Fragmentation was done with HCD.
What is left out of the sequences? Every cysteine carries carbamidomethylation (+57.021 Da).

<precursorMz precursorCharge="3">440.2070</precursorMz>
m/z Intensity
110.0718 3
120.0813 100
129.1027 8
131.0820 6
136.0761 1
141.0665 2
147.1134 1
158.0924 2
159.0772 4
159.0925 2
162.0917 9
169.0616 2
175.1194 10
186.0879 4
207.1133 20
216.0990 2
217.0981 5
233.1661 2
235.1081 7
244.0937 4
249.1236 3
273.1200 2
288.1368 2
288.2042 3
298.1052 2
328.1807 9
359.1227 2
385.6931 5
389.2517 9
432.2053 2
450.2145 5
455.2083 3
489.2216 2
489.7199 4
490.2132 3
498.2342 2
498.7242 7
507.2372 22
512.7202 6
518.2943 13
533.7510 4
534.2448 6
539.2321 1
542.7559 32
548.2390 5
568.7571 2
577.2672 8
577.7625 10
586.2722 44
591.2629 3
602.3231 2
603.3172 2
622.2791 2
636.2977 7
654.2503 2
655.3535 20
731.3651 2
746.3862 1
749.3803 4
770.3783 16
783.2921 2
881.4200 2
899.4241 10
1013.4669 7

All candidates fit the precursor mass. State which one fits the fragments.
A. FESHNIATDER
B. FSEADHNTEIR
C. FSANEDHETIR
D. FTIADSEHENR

Option C. The b and y ions that match come to 3 for A, 6 for B, 15 for C and 3 for D.

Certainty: confident
Fragment ions: immonium F = 120.0813 | y10++ = 586.2722 | y9++ = 542.7559 | y8++ = 507.2372 | a2 = 207.1133 | y5 = 655.3535 | y6 = 770.3783 | y4 = 518.2943 | y1 = 175.1194 | y7 = 899.4241 | y10-NH3++ = 577.7625 | y3 = 389.2517 | y5++ = 328.1807 | y10-H2O++ = 577.2672 | y8 = 1013.4669 | b2 = 235.1081 | y8-NH3++ = 498.7242 | internal-SA-CO = 131.0820 | y9-NH3++ = 534.2448 | y7++ = 450.2145 | y6++ = 385.6931 | b2-H2O = 217.0981 | y9-H2O++ = 533.7510 | internal-SA = 159.0772 | internal-AN = 186.0879 | internal-NE = 244.0937 | immonium H = 110.0718 | y2 = 288.2042 | y1-NH3 = 158.0924 | internal-SAN = 273.1200 | internal-NED = 359.1227 | y7-H2O = 881.4200 | internal-NE-CO = 216.0990 | b3-H2O = 288.1368 | internal-SA-H2O = 141.0665 | y8-H2O++ = 498.2342